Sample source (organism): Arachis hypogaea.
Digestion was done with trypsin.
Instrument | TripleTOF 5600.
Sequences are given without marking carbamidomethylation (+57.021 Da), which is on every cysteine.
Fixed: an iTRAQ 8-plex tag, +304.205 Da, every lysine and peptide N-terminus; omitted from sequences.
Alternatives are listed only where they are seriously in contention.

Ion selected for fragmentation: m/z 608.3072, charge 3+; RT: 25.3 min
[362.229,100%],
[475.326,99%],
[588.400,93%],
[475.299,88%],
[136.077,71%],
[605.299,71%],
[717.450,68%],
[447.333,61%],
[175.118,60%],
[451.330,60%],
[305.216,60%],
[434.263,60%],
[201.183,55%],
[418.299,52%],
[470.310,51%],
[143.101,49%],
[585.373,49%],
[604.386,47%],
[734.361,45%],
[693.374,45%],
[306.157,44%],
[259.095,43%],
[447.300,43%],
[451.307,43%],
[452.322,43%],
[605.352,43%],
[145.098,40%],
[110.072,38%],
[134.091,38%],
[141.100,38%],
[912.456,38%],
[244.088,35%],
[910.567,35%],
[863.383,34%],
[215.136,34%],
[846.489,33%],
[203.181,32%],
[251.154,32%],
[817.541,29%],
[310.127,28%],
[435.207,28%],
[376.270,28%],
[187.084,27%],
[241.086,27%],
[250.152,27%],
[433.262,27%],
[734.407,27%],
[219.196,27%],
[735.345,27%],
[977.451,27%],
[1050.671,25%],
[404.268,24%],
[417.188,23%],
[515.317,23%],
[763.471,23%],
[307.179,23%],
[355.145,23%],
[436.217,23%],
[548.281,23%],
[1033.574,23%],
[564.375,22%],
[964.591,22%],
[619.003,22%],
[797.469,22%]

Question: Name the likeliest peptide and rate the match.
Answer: GIIEENEEGLEMR
Reliability: 99%
Could also be: n/a

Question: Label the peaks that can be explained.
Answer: b1 362.229, b2 475.326, b3 588.400, y5 605.299, b4 717.450, y1 175.118, y6 734.361, y2 306.157, y7 863.383, b5 846.489, y3 435.207, y8 977.451, y3-H2O 417.188, y4 548.281

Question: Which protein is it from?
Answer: Glycosyltransferase (Ahy_A02g009525, A0A445EHA2), residues 475 to 487.

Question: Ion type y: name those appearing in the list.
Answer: y1, y2, y3, y4, y5, y6, y7 and y8.

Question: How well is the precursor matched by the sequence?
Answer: Referenced to the computed m/z of 608.3101, the error is -4.8 ppm.